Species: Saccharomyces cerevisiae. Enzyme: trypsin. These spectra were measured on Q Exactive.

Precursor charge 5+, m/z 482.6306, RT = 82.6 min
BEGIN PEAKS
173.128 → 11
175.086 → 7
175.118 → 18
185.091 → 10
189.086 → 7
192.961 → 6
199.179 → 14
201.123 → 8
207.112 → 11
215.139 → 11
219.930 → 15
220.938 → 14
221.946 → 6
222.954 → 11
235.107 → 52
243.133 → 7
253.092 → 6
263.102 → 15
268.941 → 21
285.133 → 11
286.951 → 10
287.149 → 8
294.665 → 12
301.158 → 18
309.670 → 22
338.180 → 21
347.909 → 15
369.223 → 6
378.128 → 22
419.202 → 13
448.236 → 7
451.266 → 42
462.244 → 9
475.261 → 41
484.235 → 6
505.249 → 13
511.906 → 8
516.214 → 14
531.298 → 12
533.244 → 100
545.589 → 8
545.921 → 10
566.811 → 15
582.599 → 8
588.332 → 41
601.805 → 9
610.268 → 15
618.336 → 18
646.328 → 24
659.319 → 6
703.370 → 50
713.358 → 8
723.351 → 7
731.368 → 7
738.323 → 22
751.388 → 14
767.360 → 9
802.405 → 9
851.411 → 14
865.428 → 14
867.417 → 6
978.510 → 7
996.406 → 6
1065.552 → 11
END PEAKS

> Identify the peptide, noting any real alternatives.
FRDNIETSEDHSLNYHIYR
P(correct): 0.99
Next best: none in contention

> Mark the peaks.
175.118 -> y1, 287.149 -> b2-NH3, 294.665 -> y4²⁺, 338.180 -> y2, 419.202 -> b3, 451.266 -> y3, 505.249 -> a4, 511.906 -> y12³⁺, 516.214 -> b4-NH3, 533.244 -> b4, 545.589 -> y13³⁺, 545.921 -> y13³⁺+i, 601.805 -> y9²⁺, 618.336 -> a5, 646.328 -> b5, 659.319 -> y10²⁺, 751.388 -> y5, 767.360 -> y12²⁺, 865.428 -> y6, 978.510 -> y7, 1065.552 -> y8

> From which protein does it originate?
Essential nuclear protein 1 (ENP1, P38333), residues 287 to 305.

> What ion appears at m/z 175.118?
The m/z 175.118 peak is y1, meaning the last residue (R), charge 1+.

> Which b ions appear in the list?
b3, b4 and b5.

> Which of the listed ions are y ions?
y1, y2, y3, y4, y5, y6, y7, y8, y9, y10, y12 and y13.